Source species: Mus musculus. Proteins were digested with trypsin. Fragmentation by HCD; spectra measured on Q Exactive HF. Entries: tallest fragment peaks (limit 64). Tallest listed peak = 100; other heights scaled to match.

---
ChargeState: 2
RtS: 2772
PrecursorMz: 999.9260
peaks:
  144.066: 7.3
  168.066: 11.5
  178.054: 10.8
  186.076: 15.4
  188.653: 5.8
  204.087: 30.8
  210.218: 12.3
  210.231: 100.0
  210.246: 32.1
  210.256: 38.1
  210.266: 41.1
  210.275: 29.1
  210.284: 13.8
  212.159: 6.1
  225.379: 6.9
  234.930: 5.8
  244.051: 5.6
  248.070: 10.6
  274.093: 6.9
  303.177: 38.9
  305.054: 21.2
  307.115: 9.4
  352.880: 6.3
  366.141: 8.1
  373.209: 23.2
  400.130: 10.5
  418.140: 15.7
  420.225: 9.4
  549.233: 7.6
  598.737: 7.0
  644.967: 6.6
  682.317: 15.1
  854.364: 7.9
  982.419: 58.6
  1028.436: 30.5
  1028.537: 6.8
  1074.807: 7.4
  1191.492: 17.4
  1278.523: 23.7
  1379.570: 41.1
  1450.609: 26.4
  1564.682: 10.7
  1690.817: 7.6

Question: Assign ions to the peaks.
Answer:
- 248.070: b2
- 303.177: y2
- 373.209: internal STLA
- 418.140: b4-H2O
- 549.233: b5
- 682.317: y5
- 854.364: y7
- 1028.436: y9
- 1191.492: y10
- 1278.523: y11
- 1379.570: y12
- 1450.609: y13

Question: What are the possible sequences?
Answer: C[Carbamidomethyl]SSTLATSYSSGDYTDQR
Chance of being right: 99%

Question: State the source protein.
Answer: Neuroendocrine convertase 1 (Pcsk1, P63239), residues 347 to 364.

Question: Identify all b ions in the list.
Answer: b2 and b5.